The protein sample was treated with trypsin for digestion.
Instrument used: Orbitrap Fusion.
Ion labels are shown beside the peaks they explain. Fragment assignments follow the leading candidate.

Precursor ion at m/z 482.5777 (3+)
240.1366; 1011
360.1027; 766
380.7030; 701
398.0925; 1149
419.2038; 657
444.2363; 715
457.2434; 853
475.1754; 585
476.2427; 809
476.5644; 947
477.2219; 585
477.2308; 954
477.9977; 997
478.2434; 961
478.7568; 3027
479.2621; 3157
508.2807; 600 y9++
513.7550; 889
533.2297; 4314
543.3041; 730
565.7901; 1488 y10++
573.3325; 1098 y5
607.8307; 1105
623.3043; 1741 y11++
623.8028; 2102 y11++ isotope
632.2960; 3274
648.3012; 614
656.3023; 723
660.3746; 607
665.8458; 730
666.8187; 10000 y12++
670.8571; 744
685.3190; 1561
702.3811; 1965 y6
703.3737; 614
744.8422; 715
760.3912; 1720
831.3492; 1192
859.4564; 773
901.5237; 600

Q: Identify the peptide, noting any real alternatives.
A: ISDDNAKEAQVQK
Reliability: 99%
Next best: -
Looks chimeric with: NDEKPVKVDENR, 3+, precursor 481.58. Ions: 533.23 -> y4; 632.30 -> y5; 760.39 -> y6; 859.46 -> y7